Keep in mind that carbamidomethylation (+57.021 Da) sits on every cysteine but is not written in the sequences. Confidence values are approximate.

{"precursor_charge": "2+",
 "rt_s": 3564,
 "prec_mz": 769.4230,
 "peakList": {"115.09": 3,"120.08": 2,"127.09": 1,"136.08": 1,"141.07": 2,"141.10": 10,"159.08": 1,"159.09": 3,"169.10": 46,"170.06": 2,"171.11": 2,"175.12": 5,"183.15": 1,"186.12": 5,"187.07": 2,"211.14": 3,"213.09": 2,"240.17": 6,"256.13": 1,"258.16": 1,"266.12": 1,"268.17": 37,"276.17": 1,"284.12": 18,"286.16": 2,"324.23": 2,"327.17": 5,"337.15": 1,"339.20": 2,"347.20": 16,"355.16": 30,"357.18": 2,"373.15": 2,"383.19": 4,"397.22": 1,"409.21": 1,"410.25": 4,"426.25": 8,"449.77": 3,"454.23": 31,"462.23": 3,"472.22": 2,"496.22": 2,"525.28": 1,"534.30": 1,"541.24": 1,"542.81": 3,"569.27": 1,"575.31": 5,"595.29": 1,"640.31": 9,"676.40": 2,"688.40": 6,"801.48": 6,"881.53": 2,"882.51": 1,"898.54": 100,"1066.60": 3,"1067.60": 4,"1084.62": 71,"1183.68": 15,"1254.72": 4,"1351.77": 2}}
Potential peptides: {"ADPAVWPLLLDATR": "very high"}
Error: +0.9 ppm
Matched intensity: 90%
Bonds covered: 12 of 13
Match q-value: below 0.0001
Source protein: N5,N10-methylenetetrahydromethanopterin reductase-related protein (FRAAL4774, Q0RGH2)
Protein's organism: Frankia alni
Assigned peaks:
175.12,y1
276.17,y2
347.20,y3
462.23,y4
575.31,y5
688.40,y6
801.48,y7
898.54,y8
449.77,y8++
1084.62,y9
542.81,y9++
1183.68,y10
1254.72,y11
1351.77,y12
676.40,y12++
187.07,b2
284.12,b3
355.16,b4
454.23,b5
640.31,b6
1066.60,y9-H2O
1067.60,y9-NH3
534.30,y9-NH3++
266.12,b3-H2O
337.15,b4-H2O
159.08,a2
256.13,a3
327.17,a4
141.10,PA-CO internal
169.10,PA internal
171.11,AV internal
183.15,PL-CO internal
211.14,PL internal
213.09,DP internal
258.16,VW-CO internal
268.17,PAV internal
286.16,VW internal
324.23,PLL internal
383.19,DPAV internal
397.22,WPL internal
159.09,immonium W

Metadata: The sample is from Frankia alni ACN14a. The sample: strain: ACN14a. Proteolysis: trypsin. The experiment used Q Exactive as its mass spectrometer.